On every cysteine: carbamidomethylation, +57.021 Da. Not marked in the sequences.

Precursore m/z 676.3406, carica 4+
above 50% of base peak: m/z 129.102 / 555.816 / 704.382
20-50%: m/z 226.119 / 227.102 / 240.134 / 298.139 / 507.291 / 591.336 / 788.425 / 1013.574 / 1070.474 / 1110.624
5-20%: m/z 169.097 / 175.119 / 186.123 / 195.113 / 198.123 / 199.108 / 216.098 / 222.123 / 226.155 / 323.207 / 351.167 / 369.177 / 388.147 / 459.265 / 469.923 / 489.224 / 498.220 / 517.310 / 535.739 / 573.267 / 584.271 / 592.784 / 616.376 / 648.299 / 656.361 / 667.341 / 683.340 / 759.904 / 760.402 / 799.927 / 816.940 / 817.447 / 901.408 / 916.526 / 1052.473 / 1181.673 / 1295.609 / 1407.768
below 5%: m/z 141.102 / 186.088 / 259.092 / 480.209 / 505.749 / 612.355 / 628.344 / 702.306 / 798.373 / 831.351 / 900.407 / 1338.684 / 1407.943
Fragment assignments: y1 (175.12) | y4 (517.31) | y5 (616.38) | y7 (788.43) | y8 (916.53) | y9 (1013.57) | y9 2+ (507.29) | y10 (1110.62) | y10 2+ (555.82) | y11 (1181.67) | y11 2+ (591.34) | y13 (1407.77) | y13 2+ (704.38) | y13 3+ (469.92) | y15 2+ (816.94) | b2 (240.13) | b3 (369.18) | b4 (498.22) | b6 (683.34) | b10 (1070.47) | b10 2+ (535.74) | b11 2+ (584.27) | b12 2+ (648.30) | y3-H2O 2+ (186.12) | y14-NH3 2+ (759.90) | b2-H2O (222.12) | b3-H2O (351.17) | b4-H2O (480.21) | b10-H2O (1052.47) | int AP-CO (141.10) | int AP (169.10) | int QG (186.09) | int PP (195.11) | int PQ-CO (198.12) | int PE-CO (199.11) | int SQ (216.10) | int PQ (226.12) | int PK (226.16) | int PE (227.10) | int EE (259.09) | int PEA (298.14) | int PPK (323.21) | int SQGD (388.15) | y14-NH3 2+ iso1 (760.40) | y15 2+ iso1 (817.45)
Suggested sequence: (-17.03)-QKEEGKSQGDPQPEAPPKGDVQTIR (99%)
PTMs: cyclisation to pyroglutamate on the N-terminus; Elemental formula: C114H184N34O42; Mass error: +0.9 ppm; Backbone bonds with an ion: 15 of 24; Source protein: Xin actin-binding repeat-containing protein 1 (XIRP1, Q702N8); Protein positions: 571-595; Taxon: Homo sapiens; Neutral mass: 2701.333 Da

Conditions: The sample material stems from Homo sapiens. Enzymatic digestion was performed using trypsin. The fragmentation method was HCD.